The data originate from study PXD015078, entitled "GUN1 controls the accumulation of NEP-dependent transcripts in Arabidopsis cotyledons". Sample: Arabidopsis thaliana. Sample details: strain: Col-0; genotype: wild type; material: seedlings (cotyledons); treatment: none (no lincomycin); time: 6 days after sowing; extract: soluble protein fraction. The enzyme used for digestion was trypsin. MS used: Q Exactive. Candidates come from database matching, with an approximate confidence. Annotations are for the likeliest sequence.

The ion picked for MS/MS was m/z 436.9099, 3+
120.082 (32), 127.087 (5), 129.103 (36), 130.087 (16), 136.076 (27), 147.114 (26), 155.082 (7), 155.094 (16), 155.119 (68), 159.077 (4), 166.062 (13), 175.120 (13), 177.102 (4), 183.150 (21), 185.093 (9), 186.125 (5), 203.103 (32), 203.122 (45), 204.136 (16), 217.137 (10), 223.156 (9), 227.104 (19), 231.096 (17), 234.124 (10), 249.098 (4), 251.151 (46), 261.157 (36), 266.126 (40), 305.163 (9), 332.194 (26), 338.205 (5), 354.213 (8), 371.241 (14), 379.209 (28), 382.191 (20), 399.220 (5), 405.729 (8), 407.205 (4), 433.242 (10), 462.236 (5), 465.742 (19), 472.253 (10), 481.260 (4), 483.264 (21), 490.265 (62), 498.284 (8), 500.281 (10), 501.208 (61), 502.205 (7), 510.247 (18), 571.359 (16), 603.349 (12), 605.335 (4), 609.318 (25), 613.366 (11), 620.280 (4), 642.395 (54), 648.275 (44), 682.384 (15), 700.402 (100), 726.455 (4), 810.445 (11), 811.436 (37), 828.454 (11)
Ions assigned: 700.402 (y8); 490.265 (y6); 203.122 (a2); 811.436 (y9-NH3); 129.103 (y1-H2O); 261.157 (y3); 379.209 (IHQ internal); 147.114 (y1); 332.194 (y4); 609.318 (b5); 483.264 (y10²⁺); 382.191 (MIH internal); 130.087 (y1-NH3); 204.136 (y2); 682.384 (y8-H2O); 603.349 (y7); 828.454 (y9); 810.445 (y9-H2O); 472.253 (y6-H2O); 433.242 (y5); 305.163 (b5²⁺); 405.729 (y9-H2O²⁺); 186.125 (y2-H2O); 481.260 (b4); 605.335 (y12²⁺)
Proposed sequence: VMIHQPLGTAGGK [very high, 99%]
Monoisotopic mass: 1307.7020 Da; Precursor mass error: +4.5 ppm; Backbone bonds with an ion: 11 of 12; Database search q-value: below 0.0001; Neutral mass: 1307.708 Da; Order not fixed by the main ion series: M2-I3